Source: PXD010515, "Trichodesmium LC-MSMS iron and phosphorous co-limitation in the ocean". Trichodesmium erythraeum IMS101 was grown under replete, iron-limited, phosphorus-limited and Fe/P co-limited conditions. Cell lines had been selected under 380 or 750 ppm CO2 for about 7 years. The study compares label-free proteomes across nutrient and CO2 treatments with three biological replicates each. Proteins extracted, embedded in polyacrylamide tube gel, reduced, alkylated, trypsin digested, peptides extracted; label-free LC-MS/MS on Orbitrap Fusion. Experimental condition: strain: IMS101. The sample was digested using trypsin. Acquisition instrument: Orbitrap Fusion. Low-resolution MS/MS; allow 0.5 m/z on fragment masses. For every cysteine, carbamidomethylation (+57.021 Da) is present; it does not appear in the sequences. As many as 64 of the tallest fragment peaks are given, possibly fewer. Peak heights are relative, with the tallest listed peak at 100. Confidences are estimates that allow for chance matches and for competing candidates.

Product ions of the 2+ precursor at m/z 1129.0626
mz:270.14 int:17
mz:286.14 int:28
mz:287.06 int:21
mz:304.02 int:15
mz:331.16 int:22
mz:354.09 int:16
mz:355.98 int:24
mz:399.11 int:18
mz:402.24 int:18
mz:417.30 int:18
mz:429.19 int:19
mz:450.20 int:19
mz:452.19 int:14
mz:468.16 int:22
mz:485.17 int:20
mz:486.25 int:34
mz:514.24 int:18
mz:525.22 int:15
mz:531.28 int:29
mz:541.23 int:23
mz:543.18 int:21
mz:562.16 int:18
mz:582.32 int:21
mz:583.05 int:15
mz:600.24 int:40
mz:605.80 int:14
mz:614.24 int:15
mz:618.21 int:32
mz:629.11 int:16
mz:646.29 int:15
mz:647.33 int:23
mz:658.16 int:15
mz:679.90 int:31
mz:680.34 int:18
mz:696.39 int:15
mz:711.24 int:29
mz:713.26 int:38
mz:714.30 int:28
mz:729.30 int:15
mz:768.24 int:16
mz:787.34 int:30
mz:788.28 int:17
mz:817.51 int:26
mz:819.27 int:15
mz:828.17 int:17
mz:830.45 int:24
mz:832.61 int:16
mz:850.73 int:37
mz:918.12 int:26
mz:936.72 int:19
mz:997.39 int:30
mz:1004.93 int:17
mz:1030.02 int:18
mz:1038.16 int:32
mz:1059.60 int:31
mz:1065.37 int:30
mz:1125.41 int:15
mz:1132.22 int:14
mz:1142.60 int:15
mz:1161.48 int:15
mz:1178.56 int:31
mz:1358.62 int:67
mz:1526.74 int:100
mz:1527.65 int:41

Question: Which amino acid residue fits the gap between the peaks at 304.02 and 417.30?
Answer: The two peaks differ by 113.28; this matches leucine or isoleucine (L/I), residue mass 113.08.

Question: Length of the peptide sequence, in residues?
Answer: Residue count: 23.

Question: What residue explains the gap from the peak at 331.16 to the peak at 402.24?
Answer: Between the peaks lies a gap of 71.08, matching alanine (A), for which the residue mass is 71.04.

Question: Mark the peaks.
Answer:
331.16: y3 +IAK
402.24: y4 +A
646.29: y6 +DE
1059.60: y11
1358.62: y14 +PTT
679.90: y14^2
1526.74: y16 +PA
304.02: b3 +SSE
417.30: b4 +I
618.21: b6 +NS
286.14: b3-18
399.11: b4-18
600.24: b6-18
713.26: b7-18
514.24: b5-17 or y5-17
531.28: y5 or b5
1527.65: y16 M+1

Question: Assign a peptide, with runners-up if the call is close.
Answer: SSEINSLPAPTTGADAVDEAIAK 99%

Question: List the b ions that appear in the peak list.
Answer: b3, b4 and b6.

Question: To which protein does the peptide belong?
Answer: DUF4090 domain-containing protein (Tery_4020, Q10XI6), residues 4 to 26.

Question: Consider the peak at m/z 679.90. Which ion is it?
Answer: m/z 679.90 is identified as y14^2, representing the last 14 residues (PTTGADAVDEAIAK), charge 2+.

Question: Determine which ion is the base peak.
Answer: The peak at m/z 1526.74 belongs to y16, i.e. the last 16 residues (PAPTTGADAVDEAIAK), charge 1+.